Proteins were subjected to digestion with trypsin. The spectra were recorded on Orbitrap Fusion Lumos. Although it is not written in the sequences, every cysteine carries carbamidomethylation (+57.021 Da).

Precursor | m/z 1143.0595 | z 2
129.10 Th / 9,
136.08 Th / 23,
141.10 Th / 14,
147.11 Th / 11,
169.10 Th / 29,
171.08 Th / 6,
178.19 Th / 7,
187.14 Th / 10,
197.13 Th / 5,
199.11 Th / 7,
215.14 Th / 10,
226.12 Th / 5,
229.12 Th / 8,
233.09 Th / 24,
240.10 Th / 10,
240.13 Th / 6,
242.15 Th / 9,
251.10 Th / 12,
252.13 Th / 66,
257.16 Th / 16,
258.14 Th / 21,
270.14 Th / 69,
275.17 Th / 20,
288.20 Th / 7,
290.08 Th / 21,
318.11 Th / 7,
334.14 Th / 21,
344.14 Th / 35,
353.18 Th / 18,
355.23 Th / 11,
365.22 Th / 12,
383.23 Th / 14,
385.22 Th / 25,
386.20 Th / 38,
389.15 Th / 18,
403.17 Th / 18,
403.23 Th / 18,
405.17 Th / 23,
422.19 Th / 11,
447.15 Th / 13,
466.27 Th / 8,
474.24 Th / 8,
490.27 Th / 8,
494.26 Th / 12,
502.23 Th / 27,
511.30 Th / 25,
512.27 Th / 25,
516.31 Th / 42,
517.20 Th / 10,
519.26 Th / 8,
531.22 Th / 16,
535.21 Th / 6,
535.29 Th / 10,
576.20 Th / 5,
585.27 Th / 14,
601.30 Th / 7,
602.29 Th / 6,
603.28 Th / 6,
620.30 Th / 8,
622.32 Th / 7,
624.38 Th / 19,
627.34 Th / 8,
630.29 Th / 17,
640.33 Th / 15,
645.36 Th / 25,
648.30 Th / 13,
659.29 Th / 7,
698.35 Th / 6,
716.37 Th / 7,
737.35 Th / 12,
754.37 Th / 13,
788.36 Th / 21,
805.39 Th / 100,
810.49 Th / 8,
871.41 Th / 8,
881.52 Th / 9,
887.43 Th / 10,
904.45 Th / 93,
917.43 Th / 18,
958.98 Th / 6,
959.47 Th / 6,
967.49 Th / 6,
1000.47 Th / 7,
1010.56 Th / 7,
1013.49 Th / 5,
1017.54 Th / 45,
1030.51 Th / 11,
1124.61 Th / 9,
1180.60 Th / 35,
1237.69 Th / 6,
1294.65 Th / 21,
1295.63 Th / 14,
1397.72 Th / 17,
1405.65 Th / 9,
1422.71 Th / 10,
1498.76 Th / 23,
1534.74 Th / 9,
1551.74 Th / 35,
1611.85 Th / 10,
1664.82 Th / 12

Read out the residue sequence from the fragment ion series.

Taking the precursor at m/z 1143.0595 with its charge of 2+, we get a neutral mass of 2284.104 Da.

Reading from the C-terminal end, the y series starts at water plus a proton (19.018):
y1 147.11: +128.09 = K
y2 275.17: +128.06 = Q
y3 403.23: +128.06 = Q
y4 516.31: +113.08 = L/I
y5 645.36: +129.05 = E
y6 805.39: +160.03 = C(+57.02)
y7 904.45: +99.06 = V
y8 1017.54: +113.09 = L/I
y9 1180.60: +163.06 = Y
y10 1294.65: +114.05 = N
y11 1422.71: +128.06 = Q
y12 1551.74: +129.03 = E
y13 1664.82: +113.08 = L/I
Final y -> MH+: 620.29 = an unassigned stretch

The steps fix {620.29}LEQNYLVCELQQK, where a mass stands for residues that they leave open. Each L may be isoleucine.

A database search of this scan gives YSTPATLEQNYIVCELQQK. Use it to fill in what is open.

620.29 Da is YSTPAT, whose residues add up to 620.281.
Its calculated mass is 2284.105 Da, and the precursor gives 2284.104.

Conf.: 99%
Peak annotations: {"129.10": "y1-H2O", "136.08": "immonium Y", "141.10": "internal-PA-CO", "147.11": "y1", "169.10": "internal-PA", "187.14": "internal-TL-CO", "197.13": "internal-TL-H2O", "199.11": "internal-TP", "215.14": "internal-TL", "233.09": "b2-H2O", "242.15": "internal-LQ", "251.10": "b2", "252.13": "internal-TPA-H2O", "257.16": "y2-H2O", "258.14": "y2-NH3", "270.14": "internal-TPA", "275.17": "y2", "290.08": "internal-CE", "334.14": "b3-H2O", "383.23": "internal-PATL", "385.22": "y3-H2O", "386.20": "y3-NH3", "389.15": "internal-VCE", "403.23": "y3", "490.27": "internal-NYIV", "502.23": "b5-H2O", "512.27": "internal-PATLE", "516.31": "y4", "519.26": "internal-QNYI", "531.22": "internal-CELQ", "535.21": "internal-EQNY", "603.28": "b6-H2O", "627.34": "y5-H2O", "640.33": "internal-PATLEQ", "645.36": "y5", "788.36": "y6-NH3", "805.39": "y6", "887.43": "y7-NH3", "904.45": "y7", "958.98": "y16-NH3^2+", "967.49": "y16^2+", "1017.54": "y8", "1180.60": "y9", "1294.65": "y10", "1422.71": "y11", "1551.74": "y12", "1664.82": "y13"}